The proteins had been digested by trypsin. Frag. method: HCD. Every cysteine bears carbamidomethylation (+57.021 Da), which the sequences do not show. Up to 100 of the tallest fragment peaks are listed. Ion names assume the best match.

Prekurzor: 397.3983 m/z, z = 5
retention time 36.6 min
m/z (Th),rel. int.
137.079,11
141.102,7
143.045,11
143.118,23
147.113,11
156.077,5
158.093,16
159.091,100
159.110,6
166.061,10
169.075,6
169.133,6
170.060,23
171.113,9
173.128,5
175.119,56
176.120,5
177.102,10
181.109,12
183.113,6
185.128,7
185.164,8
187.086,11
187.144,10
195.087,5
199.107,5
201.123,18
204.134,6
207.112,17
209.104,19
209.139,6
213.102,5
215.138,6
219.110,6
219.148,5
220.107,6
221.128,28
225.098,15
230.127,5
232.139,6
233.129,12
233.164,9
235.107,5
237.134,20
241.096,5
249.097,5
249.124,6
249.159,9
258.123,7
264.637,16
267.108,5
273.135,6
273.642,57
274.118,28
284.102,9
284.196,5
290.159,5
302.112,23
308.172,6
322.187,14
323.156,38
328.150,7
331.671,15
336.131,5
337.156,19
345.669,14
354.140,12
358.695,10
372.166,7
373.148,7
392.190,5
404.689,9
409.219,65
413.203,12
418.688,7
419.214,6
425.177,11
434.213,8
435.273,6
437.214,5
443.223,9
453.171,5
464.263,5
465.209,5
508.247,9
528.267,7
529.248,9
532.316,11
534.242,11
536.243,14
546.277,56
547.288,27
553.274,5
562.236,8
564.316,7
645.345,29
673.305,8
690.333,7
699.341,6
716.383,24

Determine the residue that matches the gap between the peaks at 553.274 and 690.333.
Peak-to-peak difference 137.059; matches histidine (H), residue mass 137.059.

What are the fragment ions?
y1 +R: 175.12
y2 +F: 322.19
y3 +S: 409.22
y4 +H: 546.28
y4^2: 273.64
y5 +V: 645.35
y6 +A: 716.38
y6^2: 358.70
b5: 553.27
b6 +H: 690.33
b6^2: 345.67
y1-NH3: 158.09
y3-NH3: 392.19
y4-H2O: 528.27
y4-NH3: 529.25
y4-H2O^2: 264.64
y7-NH3^2: 443.22
b2-NH3: 199.11
b3-NH3: 328.15
b4-NH3: 465.21
b5-NH3: 536.24
b6-NH3: 673.31
b6-NH3^2: 337.16
b7-NH3^2: 418.69
AV-CO internal: 143.12
AV internal: 171.11
HA-CO internal: 181.11
SF-CO internal: 207.11
HA internal: 209.10
VH-CO internal: 209.14
HS internal: 225.10
WA-CO internal: 230.13
SF internal: 235.11
VH internal: 237.13
EH-H2O internal: 249.10
WA internal: 258.12
EH internal: 267.11
DW-CO internal: 274.12
DW internal: 302.11
AVH internal: 308.17
SEH-H2O internal: 336.13
SEH internal: 354.14
AHY internal: 372.17
DWA internal: 373.15
SEHA internal: 425.18
imm(W): 159.09
y1 M+1: 176.12

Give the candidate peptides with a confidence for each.
KSEHAHYLDWAVHSFR (confidence 0.99)

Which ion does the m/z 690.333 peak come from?
For m/z 690.333, the assignment is b6: the first 6 residues (KSEHAH), charge 1+.

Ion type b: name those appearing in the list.
b5 and b6.

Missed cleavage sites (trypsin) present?
1 (after K1).

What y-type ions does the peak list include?
y1, y2, y3, y4, y5 and y6.